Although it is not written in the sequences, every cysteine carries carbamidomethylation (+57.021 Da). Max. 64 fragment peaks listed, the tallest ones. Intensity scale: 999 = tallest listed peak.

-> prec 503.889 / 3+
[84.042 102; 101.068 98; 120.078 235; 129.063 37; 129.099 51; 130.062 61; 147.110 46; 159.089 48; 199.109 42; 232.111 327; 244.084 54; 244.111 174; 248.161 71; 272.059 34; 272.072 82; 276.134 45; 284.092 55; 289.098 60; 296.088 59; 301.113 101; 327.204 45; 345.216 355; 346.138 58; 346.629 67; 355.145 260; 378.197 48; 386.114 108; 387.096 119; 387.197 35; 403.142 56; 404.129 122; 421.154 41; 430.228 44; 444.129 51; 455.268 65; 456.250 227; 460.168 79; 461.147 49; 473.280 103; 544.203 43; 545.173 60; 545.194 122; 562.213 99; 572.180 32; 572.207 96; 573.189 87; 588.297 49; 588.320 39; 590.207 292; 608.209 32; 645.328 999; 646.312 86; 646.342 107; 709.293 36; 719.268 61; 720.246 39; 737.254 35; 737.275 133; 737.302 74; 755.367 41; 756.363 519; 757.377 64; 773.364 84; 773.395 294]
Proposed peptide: QCDWFQGDQPTK - very high, 99%
Modifications: only the fixed ones
Chemical formula: C65H92N18O22S
Explained intensity: 61%
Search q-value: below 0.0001
From protein: Collagen alpha-3(VI) chain (COL6A3, P12111)
Location: 2835-2846
Observed mass: 1508.645 Da
Residues whose order the peaks leave open: Q1-C2
Marked peaks:
y6	645.328
y7-NH3	756.363
y3	345.216
b4	590.207
immonium F	120.078
y4-NH3	456.250
b5	737.275
b3	404.129
b3-NH3	387.096
b3-H2O	386.114
y4	473.280
int QGD	301.113
a4	562.213
b4-H2O	572.207
b4-NH3	573.189
y7	773.364
b2-NH3	272.072
y2	248.161
y4-H2O	455.268
b5-H2O	719.268
b2	289.098
y5	588.297
y7-H2O^2	378.197
y1	147.110
y3-H2O	327.204
int FQ	276.134
int PT	199.109
y7-H2O	755.367
b5-NH3	720.246
y7^2	387.197

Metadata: The sample is from Homo sapiens. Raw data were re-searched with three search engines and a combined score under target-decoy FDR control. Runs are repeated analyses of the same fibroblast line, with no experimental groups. The proteins underwent trypsin digestion. Source instrument: TripleTOF 5600.